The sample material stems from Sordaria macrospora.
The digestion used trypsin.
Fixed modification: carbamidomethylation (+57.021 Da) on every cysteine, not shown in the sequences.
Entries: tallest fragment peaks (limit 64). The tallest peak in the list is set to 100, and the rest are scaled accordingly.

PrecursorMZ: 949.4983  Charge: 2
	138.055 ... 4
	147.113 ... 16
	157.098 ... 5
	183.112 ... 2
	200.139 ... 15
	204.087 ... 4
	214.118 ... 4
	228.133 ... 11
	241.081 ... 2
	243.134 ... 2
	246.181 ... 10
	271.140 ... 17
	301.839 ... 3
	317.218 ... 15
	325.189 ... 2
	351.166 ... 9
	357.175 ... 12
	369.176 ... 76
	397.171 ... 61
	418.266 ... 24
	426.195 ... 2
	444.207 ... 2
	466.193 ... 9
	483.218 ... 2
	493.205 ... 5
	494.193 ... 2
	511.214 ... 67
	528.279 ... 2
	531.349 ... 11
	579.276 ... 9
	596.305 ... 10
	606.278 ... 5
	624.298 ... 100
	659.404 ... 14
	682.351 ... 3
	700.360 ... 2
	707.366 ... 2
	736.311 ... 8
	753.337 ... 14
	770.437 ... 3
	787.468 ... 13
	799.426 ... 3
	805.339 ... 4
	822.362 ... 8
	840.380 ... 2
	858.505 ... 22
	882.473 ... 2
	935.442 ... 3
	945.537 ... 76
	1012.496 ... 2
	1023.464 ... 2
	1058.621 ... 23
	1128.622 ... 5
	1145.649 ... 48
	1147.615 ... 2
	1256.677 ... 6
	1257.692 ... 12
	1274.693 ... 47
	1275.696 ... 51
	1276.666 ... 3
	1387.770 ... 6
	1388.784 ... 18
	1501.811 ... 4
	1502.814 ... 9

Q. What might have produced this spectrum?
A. [Gln->pyro-Glu]-QEGVNIESLSAQQLTAVK (high)

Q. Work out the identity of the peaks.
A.
147.11  y1
157.10  int. GV
200.14  int. NI-CO
214.12  int. VN
228.13  int. NI
241.08  b2
243.13  int. IE
246.18  y2
271.14  int. GVN
317.22  y3
357.18  int. NIE
369.18  a4
397.17  b4
418.27  y4
444.21  int. NIES
483.22  a5
493.21  b5-H2O
494.19  b5-NH3
511.21  b5
531.35  y5
596.31  a6
624.30  b6
659.40  y6
736.31  b7-NH3
753.34  b7
770.44  y7-NH3
787.47  y7
822.36  b8-H2O
840.38  b8
858.51  y8
935.44  b9-H2O
945.54  y9
1023.46  b10-NH3
1058.62  y10
1128.62  y11-NH3
1145.65  y11
1256.68  y12-H2O
1274.69  y12
1275.70  y12 iso1
1387.77  y13
1501.81  y14

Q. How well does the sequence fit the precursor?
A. m/z (calc) = 949.4969; error = +1.5 ppm.

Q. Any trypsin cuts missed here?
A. Missed cleavages: none.

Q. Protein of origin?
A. Prefoldin subunit 5 (SMACR_00487, A0A8S9A386), residues 5 to 22.